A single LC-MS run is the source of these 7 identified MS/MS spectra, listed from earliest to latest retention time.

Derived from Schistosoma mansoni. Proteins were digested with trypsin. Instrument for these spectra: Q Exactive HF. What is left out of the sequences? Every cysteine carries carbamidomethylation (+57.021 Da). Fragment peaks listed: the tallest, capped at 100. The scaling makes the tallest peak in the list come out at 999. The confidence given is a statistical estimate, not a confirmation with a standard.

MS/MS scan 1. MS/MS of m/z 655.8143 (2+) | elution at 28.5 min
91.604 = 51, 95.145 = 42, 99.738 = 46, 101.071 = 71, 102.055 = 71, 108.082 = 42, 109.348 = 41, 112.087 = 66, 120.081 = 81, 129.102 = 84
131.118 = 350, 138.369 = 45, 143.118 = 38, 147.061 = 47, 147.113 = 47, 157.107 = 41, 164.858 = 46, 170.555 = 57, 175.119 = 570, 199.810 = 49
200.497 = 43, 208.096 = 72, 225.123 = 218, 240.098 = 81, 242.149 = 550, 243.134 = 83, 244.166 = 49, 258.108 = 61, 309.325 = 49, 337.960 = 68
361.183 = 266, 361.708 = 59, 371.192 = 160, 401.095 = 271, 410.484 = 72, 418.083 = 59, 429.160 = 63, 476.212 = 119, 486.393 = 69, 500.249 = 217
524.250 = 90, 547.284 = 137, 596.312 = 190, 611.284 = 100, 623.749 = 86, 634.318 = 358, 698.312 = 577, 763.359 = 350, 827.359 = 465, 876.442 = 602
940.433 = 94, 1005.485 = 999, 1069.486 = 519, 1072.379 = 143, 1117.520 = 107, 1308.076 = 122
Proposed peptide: LQELESSTM(ox)TR
Assignment confidence: 99%
Molecular formula: C52H91N15O22S
Mass error: -3.3 ppm
Marked peaks:
  175.12 y1
  524.25 y4
  611.28 y5
  698.31 y6
  827.36 y7
  940.43 y8
  1069.49 y9
  242.15 b2
  371.19 b3
  157.11 y1-H2O
  547.28 y5-CH4SO
  634.32 y6-CH4SO
  763.36 y7-CH4SO
  876.44 y8-CH4SO
  1005.49 y9-CH4SO
  225.12 b2-NH3
  101.07 imm Q
  102.06 imm E
  112.09 imm R-NH3

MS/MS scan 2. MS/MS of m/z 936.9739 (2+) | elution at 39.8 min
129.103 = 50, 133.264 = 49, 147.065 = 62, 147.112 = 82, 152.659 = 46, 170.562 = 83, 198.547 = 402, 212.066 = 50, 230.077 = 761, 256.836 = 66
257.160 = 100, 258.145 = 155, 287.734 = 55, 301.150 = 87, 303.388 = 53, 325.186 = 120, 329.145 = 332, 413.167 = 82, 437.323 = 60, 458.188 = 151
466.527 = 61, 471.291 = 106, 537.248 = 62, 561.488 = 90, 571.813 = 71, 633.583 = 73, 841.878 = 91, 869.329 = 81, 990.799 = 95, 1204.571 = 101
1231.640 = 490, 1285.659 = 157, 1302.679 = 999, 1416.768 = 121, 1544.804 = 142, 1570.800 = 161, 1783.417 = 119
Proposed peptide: DNVELANYERPTPVQK
Assignment confidence: 99%
Molecular formula: C81H129N23O28
Mass error: -2.4 ppm
Marked peaks:
  147.11 y1
  471.29 y4
  1231.64 y10
  1302.68 y11
  1544.80 y13
  230.08 b2
  329.15 b3
  458.19 b4
  129.10 y1-H2O
  257.16 y2-H2O
  258.15 y2-NH3
  1285.66 y11-NH3
  212.07 b2-H2O
  301.15 a3
  325.19 internal PVQ

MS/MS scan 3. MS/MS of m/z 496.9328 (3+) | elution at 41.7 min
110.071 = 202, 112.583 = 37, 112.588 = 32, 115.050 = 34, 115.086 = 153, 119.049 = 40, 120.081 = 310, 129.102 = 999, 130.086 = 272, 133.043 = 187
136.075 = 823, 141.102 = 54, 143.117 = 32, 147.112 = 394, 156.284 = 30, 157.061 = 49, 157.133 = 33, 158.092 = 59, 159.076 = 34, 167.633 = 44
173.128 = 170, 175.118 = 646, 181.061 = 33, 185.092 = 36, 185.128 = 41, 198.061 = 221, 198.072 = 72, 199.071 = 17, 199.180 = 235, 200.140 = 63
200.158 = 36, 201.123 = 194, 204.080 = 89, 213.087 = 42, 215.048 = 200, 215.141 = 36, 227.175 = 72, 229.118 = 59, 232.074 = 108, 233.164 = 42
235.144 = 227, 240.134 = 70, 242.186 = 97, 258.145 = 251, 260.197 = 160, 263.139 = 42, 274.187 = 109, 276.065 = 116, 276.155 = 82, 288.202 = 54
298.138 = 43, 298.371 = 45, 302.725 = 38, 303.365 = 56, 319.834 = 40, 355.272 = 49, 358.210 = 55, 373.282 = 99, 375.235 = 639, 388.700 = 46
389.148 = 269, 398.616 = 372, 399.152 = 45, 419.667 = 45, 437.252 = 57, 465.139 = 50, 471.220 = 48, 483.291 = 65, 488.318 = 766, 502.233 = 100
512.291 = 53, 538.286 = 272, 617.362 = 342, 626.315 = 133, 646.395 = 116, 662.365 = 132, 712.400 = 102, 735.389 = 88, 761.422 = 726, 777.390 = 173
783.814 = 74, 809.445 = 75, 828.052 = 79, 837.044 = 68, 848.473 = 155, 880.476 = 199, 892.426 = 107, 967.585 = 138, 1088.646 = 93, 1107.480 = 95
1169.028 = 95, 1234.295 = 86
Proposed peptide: LKLNQDCELSIR
Assignment confidence: 99%
Molecular formula: C62H109N19O21S
Mass error: -0.0 ppm
Marked peaks:
  175.12 y1
  288.20 y2
  375.24 y3
  488.32 y4
  617.36 y5
  777.39 y6
  892.43 y7
  242.19 b2
  355.27 b3
  712.40 b6
  158.09 y1-NH3
  358.21 y3-NH3
  502.23 y8-NH3++
  471.22 internal LNQD
  133.04 imm C(cam)

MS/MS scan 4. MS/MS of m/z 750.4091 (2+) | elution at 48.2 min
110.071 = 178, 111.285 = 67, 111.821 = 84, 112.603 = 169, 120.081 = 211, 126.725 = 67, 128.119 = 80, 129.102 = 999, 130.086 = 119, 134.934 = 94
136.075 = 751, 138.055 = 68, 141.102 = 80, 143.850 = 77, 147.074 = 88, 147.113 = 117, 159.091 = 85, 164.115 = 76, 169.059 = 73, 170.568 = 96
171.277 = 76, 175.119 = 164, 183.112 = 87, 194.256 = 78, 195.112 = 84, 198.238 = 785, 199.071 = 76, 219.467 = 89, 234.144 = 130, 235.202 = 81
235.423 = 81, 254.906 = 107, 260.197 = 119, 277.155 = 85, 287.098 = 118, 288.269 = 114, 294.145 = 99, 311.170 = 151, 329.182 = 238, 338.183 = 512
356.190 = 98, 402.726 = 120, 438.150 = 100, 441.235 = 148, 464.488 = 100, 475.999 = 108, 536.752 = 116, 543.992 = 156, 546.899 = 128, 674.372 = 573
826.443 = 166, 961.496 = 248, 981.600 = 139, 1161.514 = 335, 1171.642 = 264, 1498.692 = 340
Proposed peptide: KAEPITWPTLESK
Assignment confidence: 90%
Molecular formula: C69H110N16O21
Mass error: +0.3 ppm
Marked peaks:
  147.11 y1
  234.14 y2
  674.37 y6
  961.50 y8
  1171.64 y10
  329.18 b3
  826.44 b7
  129.10 y1-H2O
  130.09 y1-NH3
  183.11 b2-NH3
  311.17 b3-H2O
  441.24 internal EPIT
  159.09 imm W

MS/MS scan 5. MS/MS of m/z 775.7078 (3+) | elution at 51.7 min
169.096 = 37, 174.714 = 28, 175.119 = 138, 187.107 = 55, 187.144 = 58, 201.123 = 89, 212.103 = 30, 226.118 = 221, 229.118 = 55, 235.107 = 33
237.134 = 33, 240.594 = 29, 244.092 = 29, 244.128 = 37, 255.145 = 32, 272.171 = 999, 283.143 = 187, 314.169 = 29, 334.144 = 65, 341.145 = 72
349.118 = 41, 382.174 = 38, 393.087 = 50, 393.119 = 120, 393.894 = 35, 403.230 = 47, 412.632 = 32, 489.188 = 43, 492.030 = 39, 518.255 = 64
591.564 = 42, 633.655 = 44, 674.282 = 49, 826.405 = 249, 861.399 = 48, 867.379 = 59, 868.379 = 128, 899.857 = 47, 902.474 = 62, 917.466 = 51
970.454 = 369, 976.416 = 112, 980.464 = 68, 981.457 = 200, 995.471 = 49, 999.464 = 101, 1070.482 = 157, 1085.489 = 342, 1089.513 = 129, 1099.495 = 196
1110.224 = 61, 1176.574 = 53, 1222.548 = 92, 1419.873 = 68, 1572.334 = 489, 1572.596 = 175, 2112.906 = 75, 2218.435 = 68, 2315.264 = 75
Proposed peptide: SVM(ox)PGGEPQITLEGSPVENDPR
Assignment confidence: 90%
Molecular formula: C97H157N27O37S
Mass error: +2.6 ppm
Marked peaks:
  175.12 y1
  272.17 y2
  826.41 y7
  970.45 y9
  1099.50 y10
  187.11 b2
  334.14 b3
  674.28 b7
  255.15 y2-NH3
  169.10 b2-H2O
  212.10 internal PGG
  244.09 internal GGE
  341.15 internal PGGE

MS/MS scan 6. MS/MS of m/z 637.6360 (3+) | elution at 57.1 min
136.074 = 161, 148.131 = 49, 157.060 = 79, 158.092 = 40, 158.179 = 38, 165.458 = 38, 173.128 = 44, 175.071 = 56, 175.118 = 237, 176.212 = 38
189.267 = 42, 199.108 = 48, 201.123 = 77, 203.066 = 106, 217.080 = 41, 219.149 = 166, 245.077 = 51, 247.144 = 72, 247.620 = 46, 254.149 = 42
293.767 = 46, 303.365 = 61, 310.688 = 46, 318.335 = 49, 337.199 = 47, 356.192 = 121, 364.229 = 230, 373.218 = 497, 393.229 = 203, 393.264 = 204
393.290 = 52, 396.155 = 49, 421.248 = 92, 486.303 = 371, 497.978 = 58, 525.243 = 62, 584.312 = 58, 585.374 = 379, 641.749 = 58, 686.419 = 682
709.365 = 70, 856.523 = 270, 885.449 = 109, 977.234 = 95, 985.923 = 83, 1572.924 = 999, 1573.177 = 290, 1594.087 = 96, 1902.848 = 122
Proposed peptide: SDEGSSFCNAGLTVIPTR
Assignment confidence: 90%
Molecular formula: C79H127N23O30S
Mass error: +1.1 ppm
Marked peaks:
  175.12 y1
  373.22 y3
  486.30 y4
  585.37 y5
  686.42 y6
  856.52 y8
  203.07 b2
  158.09 y1-NH3
  356.19 y3-NH3
  709.37 y13-H2O++
  175.07 a2
  173.13 internal TV-CO
  199.11 internal PT
  201.12 internal TV
  217.08 internal DE-CO
  245.08 internal DE

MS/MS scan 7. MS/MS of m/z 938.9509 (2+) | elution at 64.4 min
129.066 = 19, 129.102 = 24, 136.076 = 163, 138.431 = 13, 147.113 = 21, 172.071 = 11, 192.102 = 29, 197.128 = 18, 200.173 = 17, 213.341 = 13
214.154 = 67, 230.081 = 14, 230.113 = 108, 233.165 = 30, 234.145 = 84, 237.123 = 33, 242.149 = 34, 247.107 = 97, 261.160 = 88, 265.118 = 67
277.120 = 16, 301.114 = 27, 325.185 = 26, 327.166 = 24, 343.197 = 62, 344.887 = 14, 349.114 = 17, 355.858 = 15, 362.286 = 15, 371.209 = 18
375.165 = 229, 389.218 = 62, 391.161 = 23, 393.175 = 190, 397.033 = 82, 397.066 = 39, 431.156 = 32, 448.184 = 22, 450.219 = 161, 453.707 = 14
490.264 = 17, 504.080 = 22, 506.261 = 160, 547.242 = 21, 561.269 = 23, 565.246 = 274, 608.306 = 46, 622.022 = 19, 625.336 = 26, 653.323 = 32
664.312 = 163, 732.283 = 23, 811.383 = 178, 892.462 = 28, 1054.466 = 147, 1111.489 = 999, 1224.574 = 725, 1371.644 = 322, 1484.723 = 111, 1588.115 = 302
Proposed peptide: YTQLFIGNEFVDSESK
Assignment confidence: 99%
Molecular formula: C85H125N19O29
Mass error: -1.0 ppm
Marked peaks:
  147.11 y1
  234.15 y2
  450.22 y4
  565.25 y5
  664.31 y6
  811.38 y7
  1054.47 y9
  1111.49 y10
  1224.57 y11
  1371.64 y12
  1484.72 y13
  265.12 b2
  393.18 b3
  506.26 b4
  653.32 b5
  129.10 y1-H2O
  247.11 b2-H2O
  375.17 b3-H2O
  237.12 a2
  625.34 a5
  172.07 internal GN
  214.15 internal QL-CO
  230.11 internal TQ
  233.17 internal LF-CO
  242.15 internal QL
  261.16 internal LF
  277.12 internal EF
  301.11 internal GNE
  325.19 internal TQL-H2O
  343.20 internal TQL
  389.22 internal QLF
  391.16 internal NEF
  448.18 internal GNEF
  490.26 internal TQLF
  136.08 imm Y